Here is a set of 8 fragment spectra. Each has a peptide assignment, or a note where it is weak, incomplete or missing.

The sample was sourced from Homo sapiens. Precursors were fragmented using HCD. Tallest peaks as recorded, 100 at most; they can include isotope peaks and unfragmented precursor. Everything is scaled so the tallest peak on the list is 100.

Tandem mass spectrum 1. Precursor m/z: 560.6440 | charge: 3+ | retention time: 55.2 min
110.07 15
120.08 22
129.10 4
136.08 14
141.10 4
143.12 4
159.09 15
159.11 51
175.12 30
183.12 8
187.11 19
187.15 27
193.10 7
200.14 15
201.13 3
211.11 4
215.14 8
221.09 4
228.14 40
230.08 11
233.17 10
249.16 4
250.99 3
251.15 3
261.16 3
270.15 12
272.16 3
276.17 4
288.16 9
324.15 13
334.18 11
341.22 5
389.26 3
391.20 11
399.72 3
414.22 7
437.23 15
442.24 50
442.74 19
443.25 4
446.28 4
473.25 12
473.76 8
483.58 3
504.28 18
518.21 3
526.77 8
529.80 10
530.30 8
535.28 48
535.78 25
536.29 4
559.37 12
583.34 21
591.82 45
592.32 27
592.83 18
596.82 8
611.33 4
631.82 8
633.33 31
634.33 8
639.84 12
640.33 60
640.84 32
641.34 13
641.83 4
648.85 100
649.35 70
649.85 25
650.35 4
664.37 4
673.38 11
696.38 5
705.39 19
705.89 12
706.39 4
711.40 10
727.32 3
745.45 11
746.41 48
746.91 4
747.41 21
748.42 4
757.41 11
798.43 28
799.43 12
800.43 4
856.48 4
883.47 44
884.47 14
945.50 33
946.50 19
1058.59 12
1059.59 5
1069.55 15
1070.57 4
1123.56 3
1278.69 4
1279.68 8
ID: LR[Deamidated]INLWHLEITDR
Certainty: probable
Not ruled out: none
Peak assignments:
| m/z | ion |
|---|---|
| 110.07 | Imm-H |
| 159.09 | Imm-W |
| 175.12 | y(1) |
| 187.15 | int. IT-CO |
| 200.14 | int. IN-CO |
| 215.14 | int. IT |
| 228.14 | int. IN |
| 251.15 | int. HL |
| 324.15 | int. WH |
| 341.22 | int. INL |
| 391.20 | y(3) |
| 414.22 | int. NLW |
| 437.23 | int. LWH |
| 442.24 | y(7)++ |
| 442.74 | y(7)++ M+1 |
| 443.25 | y(7)++ M+2 |
| 504.28 | y(4) |
| 526.77 | y(8)-NH3++ |
| 535.28 | y(8)++ |
| 535.78 | y(8)++ M+1 |
| 536.29 | y(8)++ M+2 |
| 591.82 | y(9)++ |
| 592.32 | y(9)++ M+1 |
| 592.83 | y(9)++ M+2 |
| 633.33 | y(5) |
| 634.33 | y(5) M+1 |
| 639.84 | y(10)-H2O++ |
| 640.33 | y(10)-NH3++ |
| 640.84 | y(10)-NH3++ M+1 |
| 641.34 | y(10)-NH3++ M+2 |
| 648.85 | y(10)++ |
| 649.35 | y(10)++ M+1 |
| 649.85 | y(10)++ M+2 |
| 650.35 | y(10)++ M+3 |
| 696.38 | y(11)-H2O++ |
| 705.39 | y(11)++ |
| 705.89 | y(11)++ M+1 |
| 706.39 | y(11)++ M+2 |
| 746.41 | y(6) |
| 747.41 | y(6) M+1 |
| 748.42 | y(6) M+2 |
| 883.47 | y(7) |
| 1069.55 | y(8) |
| 1070.57 | y(8) M+1 |
| 1278.69 | y(10)-H2O |
Likely also present: SVTLGYLFSQGHLTR (3+), giving b(2) 187.11, y(2) 276.17, b(3) 288.16, y(3) 389.26, y(5) 583.34, y(6) 711.40, y(7) 798.43, y(8) 945.50, y(9) 1058.59

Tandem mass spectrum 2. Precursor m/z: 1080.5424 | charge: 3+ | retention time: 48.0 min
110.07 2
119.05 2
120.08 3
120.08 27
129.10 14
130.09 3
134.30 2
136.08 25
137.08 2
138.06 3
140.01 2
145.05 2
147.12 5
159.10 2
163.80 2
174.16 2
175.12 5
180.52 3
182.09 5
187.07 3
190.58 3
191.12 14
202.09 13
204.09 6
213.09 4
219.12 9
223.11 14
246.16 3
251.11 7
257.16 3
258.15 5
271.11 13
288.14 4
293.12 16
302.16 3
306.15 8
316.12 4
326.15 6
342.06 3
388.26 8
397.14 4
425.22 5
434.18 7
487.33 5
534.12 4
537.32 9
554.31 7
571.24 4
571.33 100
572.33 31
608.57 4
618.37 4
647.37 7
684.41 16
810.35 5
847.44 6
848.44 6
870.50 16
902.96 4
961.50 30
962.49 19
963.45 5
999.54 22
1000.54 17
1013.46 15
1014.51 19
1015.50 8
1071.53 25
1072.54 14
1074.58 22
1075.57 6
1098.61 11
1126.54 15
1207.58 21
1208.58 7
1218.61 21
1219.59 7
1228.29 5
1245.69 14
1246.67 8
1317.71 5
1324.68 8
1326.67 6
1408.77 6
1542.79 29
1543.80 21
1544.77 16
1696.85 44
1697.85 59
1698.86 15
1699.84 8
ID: [Carbamyl]-KEVDEQMLAIQSKNSSYFVEWIPNNVK
Certainty: likely
Not ruled out: K[Carbamyl]EVDEQMLAIQSKNSSYFVEWIPNNVK (unlikely); KEVDEQMLAIQSK[Carbamyl]NSSYFVEWIPNNVK (unlikely)
Too few site-determining ions to place the modification firmly.
Peak assignments (top candidate):
| m/z | ion |
|---|---|
| 120.08 | Imm-F |
| 129.10 | y(1)-H2O |
| 130.09 | y(1)-NH3 |
| 136.08 | Imm-Y |
| 137.08 | Imm-Y M+1 |
| 147.12 | y(1) |
| 159.10 | Imm-W |
| 326.15 | int. PNN |
| 425.22 | int. PNNV |
| 554.31 | y(5)-NH3 |
| 571.33 | y(5) |
| 572.33 | y(5) M+1 |
| 684.41 | y(6) |
| 870.50 | y(7) |
| 999.54 | y(8) |
| 1000.54 | y(8) M+1 |
| 1071.53 | b(18)++ |
| 1098.61 | y(9) |
| 1245.69 | y(10) |
| 1696.85 | y(14) |
| 1697.85 | y(14) M+1 |
| 1698.86 | y(14) M+2 |

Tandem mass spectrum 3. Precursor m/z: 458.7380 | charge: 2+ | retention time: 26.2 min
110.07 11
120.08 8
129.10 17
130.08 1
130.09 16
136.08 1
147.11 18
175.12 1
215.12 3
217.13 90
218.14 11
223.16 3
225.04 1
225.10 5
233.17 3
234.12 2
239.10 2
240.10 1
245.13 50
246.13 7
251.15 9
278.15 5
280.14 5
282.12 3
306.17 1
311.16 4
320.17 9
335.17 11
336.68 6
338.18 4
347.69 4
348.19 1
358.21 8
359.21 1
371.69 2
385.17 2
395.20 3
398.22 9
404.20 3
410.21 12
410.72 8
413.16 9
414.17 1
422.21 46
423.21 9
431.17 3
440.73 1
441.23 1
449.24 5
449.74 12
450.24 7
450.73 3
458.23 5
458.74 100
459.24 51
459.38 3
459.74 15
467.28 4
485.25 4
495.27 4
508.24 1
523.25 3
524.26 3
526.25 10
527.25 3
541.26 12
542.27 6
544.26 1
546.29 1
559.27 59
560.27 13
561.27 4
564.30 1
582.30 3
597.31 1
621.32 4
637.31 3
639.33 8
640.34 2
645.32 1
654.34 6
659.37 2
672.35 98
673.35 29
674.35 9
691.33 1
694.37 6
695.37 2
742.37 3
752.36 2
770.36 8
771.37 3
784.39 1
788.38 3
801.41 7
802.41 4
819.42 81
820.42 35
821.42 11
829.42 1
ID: PFLHSGMK
Certainty: confident
Not ruled out: none
Species: Homo sapiens
Peak assignments:
| m/z | ion |
|---|---|
| 110.07 | Imm-H |
| 120.08 | Imm-F |
| 129.10 | y(1)-H2O |
| 130.09 | y(1)-NH3 |
| 147.11 | y(1) |
| 217.13 | a(2) |
| 218.14 | a(2) M+1 |
| 223.16 | int. LH-CO |
| 225.10 | int. HS |
| 245.13 | b(2) |
| 246.13 | b(2) M+1 |
| 251.15 | int. LH |
| 278.15 | y(2) |
| 280.14 | y(5)++ |
| 282.12 | int. HSG |
| 311.16 | b(6)-H2O++ |
| 320.17 | b(6)++ |
| 335.17 | y(3) |
| 336.68 | y(6)++ |
| 338.18 | int. LHS |
| 358.21 | b(3) |
| 398.22 | int. FLH |
| 404.20 | y(4)-H2O |
| 410.21 | y(7)++ |
| 410.72 | y(7)++ M+1 |
| 413.16 | int. HSGM |
| 414.17 | int. HSGM M+1 |
| 422.21 | y(4) |
| 423.21 | y(4) M+1 |
| 449.74 | precursor-H2O++ |
| 458.74 | precursor++ |
| 459.24 | precursor++ M+1 |
| 459.74 | precursor++ M+2 |
| 467.28 | a(4) |
| 485.25 | int. FLHS |
| 495.27 | b(4) |
| 541.26 | y(5)-H2O |
| 542.27 | y(5)-H2O M+1 |
| 559.27 | y(5) |
| 560.27 | y(5) M+1 |
| 561.27 | y(5) M+2 |
| 564.30 | b(5)-H2O |
| 582.30 | b(5) |
| 621.32 | b(6)-H2O |
| 639.33 | b(6) |
| 640.34 | b(6) M+1 |
| 654.34 | y(6)-H2O |
| 672.35 | y(6) |
| 673.35 | y(6) M+1 |
| 674.35 | y(6) M+2 |
| 742.37 | a(7) |
| 752.36 | b(7)-H2O |
| 770.36 | b(7) |
| 801.41 | y(7)-H2O |
| 819.42 | y(7) |
| 820.42 | y(7) M+1 |
| 821.42 | y(7) M+2 |

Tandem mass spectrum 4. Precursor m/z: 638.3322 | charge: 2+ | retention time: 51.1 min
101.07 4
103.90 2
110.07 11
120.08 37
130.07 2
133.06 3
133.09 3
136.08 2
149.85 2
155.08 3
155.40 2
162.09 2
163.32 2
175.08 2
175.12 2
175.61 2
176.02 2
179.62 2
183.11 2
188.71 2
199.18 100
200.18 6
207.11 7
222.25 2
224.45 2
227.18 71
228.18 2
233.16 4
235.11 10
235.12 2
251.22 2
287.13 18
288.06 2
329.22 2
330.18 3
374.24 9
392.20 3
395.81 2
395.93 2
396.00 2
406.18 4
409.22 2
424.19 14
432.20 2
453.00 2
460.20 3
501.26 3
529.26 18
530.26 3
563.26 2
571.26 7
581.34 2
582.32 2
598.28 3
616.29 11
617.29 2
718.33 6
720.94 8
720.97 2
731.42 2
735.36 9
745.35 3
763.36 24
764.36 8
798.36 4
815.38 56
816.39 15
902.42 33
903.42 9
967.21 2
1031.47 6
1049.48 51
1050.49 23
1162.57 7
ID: ILFSPFFHPGN
Certainty: confident
Not ruled out: none
Species: Homo sapiens
Peak assignments:
| m/z | ion |
|---|---|
| 110.07 | Imm-H |
| 120.08 | Imm-F |
| 133.06 | y(1) |
| 155.08 | int. PG |
| 199.18 | a(2) |
| 200.18 | a(2) M+1 |
| 207.11 | int. FS-CO |
| 227.18 | b(2) |
| 228.18 | b(2) M+1 |
| 235.11 | int. FS |
| 235.12 | int. HP |
| 287.13 | y(3) |
| 374.24 | b(3) |
| 392.20 | int. PFF |
| 406.18 | y(4)-H2O |
| 424.19 | y(4) |
| 432.20 | int. FFH |
| 529.26 | int. PFFH |
| 530.26 | int. PFFH M+1 |
| 571.26 | y(5) |
| 718.33 | y(6) |
| 798.36 | y(7)-NH3 |
| 815.38 | y(7) |
| 816.39 | y(7) M+1 |
| 902.42 | y(8) |
| 903.42 | y(8) M+1 |
| 1031.47 | y(9)-H2O |
| 1049.48 | y(9) |
| 1050.49 | y(9) M+1 |
| 1162.57 | y(10) |

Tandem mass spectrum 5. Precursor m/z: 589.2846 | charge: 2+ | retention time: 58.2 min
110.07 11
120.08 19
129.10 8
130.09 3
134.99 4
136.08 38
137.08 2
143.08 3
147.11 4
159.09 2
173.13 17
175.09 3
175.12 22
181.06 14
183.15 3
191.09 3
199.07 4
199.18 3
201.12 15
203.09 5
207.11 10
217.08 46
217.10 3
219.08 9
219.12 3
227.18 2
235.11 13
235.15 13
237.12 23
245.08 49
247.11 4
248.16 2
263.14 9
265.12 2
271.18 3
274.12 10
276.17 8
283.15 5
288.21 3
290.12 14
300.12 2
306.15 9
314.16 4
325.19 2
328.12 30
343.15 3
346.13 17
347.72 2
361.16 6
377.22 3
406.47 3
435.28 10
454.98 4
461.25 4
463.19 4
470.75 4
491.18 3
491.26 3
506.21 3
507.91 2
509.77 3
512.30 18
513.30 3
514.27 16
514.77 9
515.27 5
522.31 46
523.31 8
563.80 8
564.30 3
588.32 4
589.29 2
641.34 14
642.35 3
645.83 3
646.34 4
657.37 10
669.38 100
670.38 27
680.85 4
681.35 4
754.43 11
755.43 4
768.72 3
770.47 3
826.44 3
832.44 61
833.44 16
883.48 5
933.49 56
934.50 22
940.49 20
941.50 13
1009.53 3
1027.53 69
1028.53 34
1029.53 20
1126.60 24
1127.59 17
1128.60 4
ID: DETYFSFLR
Certainty: confident
Not ruled out: none
Species: Homo sapiens
Peak assignments:
| m/z | ion |
|---|---|
| 120.08 | Imm-F |
| 136.08 | Imm-Y |
| 137.08 | Imm-Y M+1 |
| 175.12 | y(1) |
| 207.11 | int. FS-CO |
| 217.08 | a(2) |
| 235.11 | int. FS |
| 237.12 | int. TY-CO |
| 245.08 | b(2) |
| 247.11 | int. TY-H2O |
| 265.12 | int. TY |
| 271.18 | y(2)-NH3 |
| 288.21 | y(2) |
| 328.12 | b(3)-H2O |
| 346.13 | b(3) |
| 435.28 | y(3) |
| 491.18 | b(4)-H2O |
| 522.31 | y(4) |
| 523.31 | y(4) M+1 |
| 669.38 | y(5) |
| 670.38 | y(5) M+1 |
| 832.44 | y(6) |
| 833.44 | y(6) M+1 |
| 933.49 | y(7) |
| 934.50 | y(7) M+1 |

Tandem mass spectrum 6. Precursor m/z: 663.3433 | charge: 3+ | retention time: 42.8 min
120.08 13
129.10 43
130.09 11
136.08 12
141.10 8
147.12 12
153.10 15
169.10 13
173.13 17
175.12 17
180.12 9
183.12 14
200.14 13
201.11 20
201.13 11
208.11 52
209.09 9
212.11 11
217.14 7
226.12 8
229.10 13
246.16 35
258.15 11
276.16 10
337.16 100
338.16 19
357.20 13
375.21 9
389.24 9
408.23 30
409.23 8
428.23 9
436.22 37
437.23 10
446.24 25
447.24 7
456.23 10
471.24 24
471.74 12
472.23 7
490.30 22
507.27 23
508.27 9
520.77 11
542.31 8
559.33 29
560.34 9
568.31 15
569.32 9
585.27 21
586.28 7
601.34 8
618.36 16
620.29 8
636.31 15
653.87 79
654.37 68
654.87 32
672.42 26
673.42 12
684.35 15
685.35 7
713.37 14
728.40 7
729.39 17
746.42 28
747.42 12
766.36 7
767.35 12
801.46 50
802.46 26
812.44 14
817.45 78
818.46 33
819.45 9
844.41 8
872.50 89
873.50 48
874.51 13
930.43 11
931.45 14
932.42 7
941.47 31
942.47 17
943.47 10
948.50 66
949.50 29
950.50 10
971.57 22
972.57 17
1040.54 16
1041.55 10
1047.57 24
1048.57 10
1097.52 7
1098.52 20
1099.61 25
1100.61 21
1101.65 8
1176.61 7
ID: PMKPGGPFEVMAQQTLEK
Certainty: confident
Not ruled out: none
Species: Homo sapiens
Peak assignments:
| m/z | ion |
|---|---|
| 120.08 | Imm-F |
| 129.10 | y(1)-H2O |
| 130.09 | y(1)-NH3 |
| 147.12 | y(1) |
| 201.11 | a(2) |
| 212.11 | int. PGG |
| 229.10 | b(2) |
| 258.15 | y(2)-H2O |
| 276.16 | y(2) |
| 357.20 | b(3) |
| 389.24 | y(3) |
| 471.24 | b(9)++ |
| 471.74 | b(9)++ M+1 |
| 490.30 | y(4) |
| 520.77 | b(10)++ |
| 585.27 | int. PGGPFE |
| 586.28 | int. PGGPFE M+1 |
| 618.36 | y(5) |
| 728.40 | y(6)-H2O |
| 729.39 | y(6)-NH3 |
| 746.42 | y(6) |
| 747.42 | y(6) M+1 |
| 817.45 | y(7) |
| 818.46 | y(7) M+1 |
| 819.45 | y(7) M+2 |
| 941.47 | b(9) |
| 942.47 | b(9) M+1 |
| 943.47 | b(9) M+2 |
| 948.50 | y(8) |
| 949.50 | y(8) M+1 |
| 950.50 | y(8) M+2 |
| 1040.54 | b(10) |
| 1041.55 | b(10) M+1 |
| 1047.57 | y(9) |
| 1048.57 | y(9) M+1 |
| 1176.61 | y(10) |

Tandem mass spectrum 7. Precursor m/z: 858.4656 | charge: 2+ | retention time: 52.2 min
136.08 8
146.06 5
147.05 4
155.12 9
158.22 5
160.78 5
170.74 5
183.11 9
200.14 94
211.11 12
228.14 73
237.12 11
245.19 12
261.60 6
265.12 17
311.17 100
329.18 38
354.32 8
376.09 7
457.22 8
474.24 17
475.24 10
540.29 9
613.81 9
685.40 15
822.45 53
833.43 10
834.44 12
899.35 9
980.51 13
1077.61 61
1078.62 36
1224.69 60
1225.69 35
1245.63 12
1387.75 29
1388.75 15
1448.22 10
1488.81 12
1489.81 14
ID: NLTYFGVVHGPSAQLL
Certainty: probable
Not ruled out: none
Species: Homo sapiens
Peak assignments:
| m/z | ion |
|---|---|
| 136.08 | Imm-Y |
| 200.14 | a(2) |
| 211.11 | b(2)-NH3 |
| 228.14 | b(2) |
| 237.12 | int. TY-CO |
| 245.19 | y(2) |
| 265.12 | int. TY |
| 311.17 | b(3)-H2O |
| 329.18 | b(3) |
| 474.24 | b(4)-H2O |
| 475.24 | b(4)-H2O M+1 |
| 685.40 | y(7) |
| 822.45 | y(8) |
| 1077.61 | y(11) |
| 1078.62 | y(11) M+1 |
| 1224.69 | y(12) |
| 1225.69 | y(12) M+1 |
| 1387.75 | y(13) |
| 1388.75 | y(13) M+1 |
| 1488.81 | y(14) |
| 1489.81 | y(14) M+1 |

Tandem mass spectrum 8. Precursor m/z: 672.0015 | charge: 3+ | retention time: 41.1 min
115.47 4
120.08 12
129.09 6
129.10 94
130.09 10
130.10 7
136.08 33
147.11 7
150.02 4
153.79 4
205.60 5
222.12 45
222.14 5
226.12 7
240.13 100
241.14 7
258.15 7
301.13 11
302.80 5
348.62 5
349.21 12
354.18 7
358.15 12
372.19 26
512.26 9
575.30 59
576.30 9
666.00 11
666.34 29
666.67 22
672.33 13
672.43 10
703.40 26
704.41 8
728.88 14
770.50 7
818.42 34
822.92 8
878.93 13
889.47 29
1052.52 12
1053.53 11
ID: EKNWGLSFYADKPETTK
Certainty: confident
Not ruled out: none
Species: Homo sapiens
Peak assignments:
| m/z | ion |
|---|---|
| 120.08 | Imm-F |
| 129.10 | y(1)-H2O |
| 130.09 | y(1)-NH3 |
| 130.10 | y(1)-H2O M+1 |
| 136.08 | Imm-Y |
| 147.11 | y(1) |
| 240.13 | b(2)-H2O |
| 241.14 | b(2)-H2O M+1 |
| 258.15 | b(2) |
| 301.13 | int. NW |
| 349.21 | y(3) |
| 354.18 | b(3)-H2O |
| 358.15 | int. NWG |
| 372.19 | b(3) |
| 575.30 | y(5) |
| 576.30 | y(5) M+1 |
| 666.00 | precursor-H2O+++ |
| 703.40 | y(6) |
| 728.88 | y(13)++ |
| 818.42 | y(7) |
| 878.93 | y(15)++ |
| 889.47 | y(8) |
| 1052.52 | y(9) |
| 1053.53 | y(9) M+1 |